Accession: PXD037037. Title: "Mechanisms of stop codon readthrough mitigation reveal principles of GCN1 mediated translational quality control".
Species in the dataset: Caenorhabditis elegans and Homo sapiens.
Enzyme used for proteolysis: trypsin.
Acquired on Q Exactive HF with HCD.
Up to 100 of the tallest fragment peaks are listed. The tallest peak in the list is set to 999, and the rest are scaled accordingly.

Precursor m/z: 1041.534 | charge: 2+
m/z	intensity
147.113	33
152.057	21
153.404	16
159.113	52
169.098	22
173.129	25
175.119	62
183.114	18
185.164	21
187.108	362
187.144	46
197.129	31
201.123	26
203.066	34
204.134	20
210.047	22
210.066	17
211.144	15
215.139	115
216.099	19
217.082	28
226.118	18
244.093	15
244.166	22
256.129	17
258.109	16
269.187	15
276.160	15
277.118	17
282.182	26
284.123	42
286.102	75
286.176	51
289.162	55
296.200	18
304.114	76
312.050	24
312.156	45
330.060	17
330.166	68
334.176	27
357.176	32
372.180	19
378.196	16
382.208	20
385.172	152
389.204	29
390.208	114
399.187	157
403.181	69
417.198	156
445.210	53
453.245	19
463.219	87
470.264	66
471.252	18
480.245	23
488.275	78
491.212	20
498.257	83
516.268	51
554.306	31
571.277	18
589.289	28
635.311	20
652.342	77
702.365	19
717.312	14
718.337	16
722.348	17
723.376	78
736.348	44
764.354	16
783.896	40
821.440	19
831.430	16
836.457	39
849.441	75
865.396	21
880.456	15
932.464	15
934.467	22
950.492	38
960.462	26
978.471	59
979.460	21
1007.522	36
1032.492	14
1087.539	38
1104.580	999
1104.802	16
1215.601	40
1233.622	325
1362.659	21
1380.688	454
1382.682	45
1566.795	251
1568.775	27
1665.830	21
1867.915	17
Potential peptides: {"ITDSVK(cm)FEPGNLAYVTGGR": "more likely than not, 75%"}
Precursor neutral mass: 2081.053 Da
Fragment matches:
| m/z | ion |
|---|---|
| 1104.580 | y11 |
| 1380.688 | y13 |
| 187.108 | internal-SV |
| 1233.622 | y12 |
| 1566.795 | y14 |
| 399.187 | b4-H2O |
| 417.198 | b4 |
| 215.139 | b2 |
| 390.208 | y4 |
| 463.219 | internal-K(cm)FE |
| 498.257 | b5-H2O |
| 488.275 | a5 |
| 723.376 | y7 |
| 652.342 | y6 |
| 304.114 | internal-TDS |
| 286.102 | internal-TDS-H2O |
| 849.441 | b7 |
| 403.181 | internal-TDSV |
| 330.166 | b3 |
| 175.119 | y1 |
| 978.471 | b8 |
| 289.162 | y3 |
| 445.210 | internal-K(cm)FE-H2O |
| 159.113 | internal-SV-CO |
| 516.268 | b5 |
| 286.176 | internal-VK(cm) |
| 187.144 | a2 |
| 312.156 | b3-H2O |
| 284.123 | internal-EPG |
| 1215.601 | y12-H2O |
| 783.896 | y14^2 |
| 836.457 | y8 |
| 950.492 | y9 |
| 1087.539 | y11-NH3 |
| 1007.522 | y10 |
| 203.066 | internal-DS |
| 197.129 | b2-H2O |
| 389.204 | a4 |
| 217.082 | internal-TD |
| 334.176 | internal-K(cm)F |
| 201.123 | internal-VT |
| 960.462 | b8-H2O |
| 173.129 | internal-VT-CO |
| 934.467 | y17^2 |
| 169.098 | internal-SV-H2O |
| 1665.830 | y15 |
| 1362.659 | y13-H2O |
| 382.208 | internal-PGNL |
| 635.311 | y6-NH3 |
| 453.245 | internal-PGNLA |
| 702.365 | b6 |
| 216.099 | internal-TGG |
| 821.440 | a7 |
| 183.114 | internal-VT-H2O |
| 1867.915 | y17 |
| 277.118 | internal-FE |
| 831.430 | b7-H2O |